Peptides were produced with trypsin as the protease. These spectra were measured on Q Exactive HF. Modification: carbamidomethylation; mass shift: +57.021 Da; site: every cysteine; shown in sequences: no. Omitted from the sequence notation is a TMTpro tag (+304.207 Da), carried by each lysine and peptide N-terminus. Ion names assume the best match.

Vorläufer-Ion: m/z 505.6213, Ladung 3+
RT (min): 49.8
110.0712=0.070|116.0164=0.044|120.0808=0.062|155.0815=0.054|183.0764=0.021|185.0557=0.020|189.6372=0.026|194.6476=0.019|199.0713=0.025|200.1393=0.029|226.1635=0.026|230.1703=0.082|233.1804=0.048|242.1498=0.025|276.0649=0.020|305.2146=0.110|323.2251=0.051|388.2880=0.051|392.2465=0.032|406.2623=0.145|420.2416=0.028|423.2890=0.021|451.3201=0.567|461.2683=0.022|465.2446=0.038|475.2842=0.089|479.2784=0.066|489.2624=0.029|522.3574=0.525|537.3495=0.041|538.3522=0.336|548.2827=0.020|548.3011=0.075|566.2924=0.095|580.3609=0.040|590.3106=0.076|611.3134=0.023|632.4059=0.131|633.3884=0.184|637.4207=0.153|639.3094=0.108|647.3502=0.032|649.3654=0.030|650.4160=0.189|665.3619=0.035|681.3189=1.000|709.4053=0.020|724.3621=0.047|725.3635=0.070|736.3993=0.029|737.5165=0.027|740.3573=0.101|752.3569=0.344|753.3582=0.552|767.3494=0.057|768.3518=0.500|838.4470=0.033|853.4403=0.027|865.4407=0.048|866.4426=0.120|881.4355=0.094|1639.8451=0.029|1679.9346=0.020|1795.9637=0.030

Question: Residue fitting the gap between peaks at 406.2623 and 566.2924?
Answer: The gap equals 160.0301 and corresponds to cysteine (C) with carbamidomethylation, which has a residue mass of 160.0306.

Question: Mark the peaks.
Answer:
226.16  y1++
242.15  int LQ
276.06  int CD
305.21  intact tag
406.26  b1
451.32  y1
475.28  y6++
522.36  y2
548.28  b2-H2O
566.29  b2
632.41  y3-H2O
633.39  y3-NH3
650.42  y3
681.32  b3
724.36  a4
752.36  b4
865.44  b5

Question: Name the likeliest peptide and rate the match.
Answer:
#1 TCDALQAK 0.99

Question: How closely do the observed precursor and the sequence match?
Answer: Theoretical m/z 505.6213; mass error +0.1 ppm.

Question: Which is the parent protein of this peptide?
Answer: proton-translocating NAD(P)(+) transhydrogenase (Nnt, A0A8I6A0P0), residues 1127 to 1134.

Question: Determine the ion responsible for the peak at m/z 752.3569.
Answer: m/z 752.3569 corresponds to b4, i.e. the first 4 residues (TCDA), charge 1+.

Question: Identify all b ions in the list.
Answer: b1, b2, b3, b4 and b5.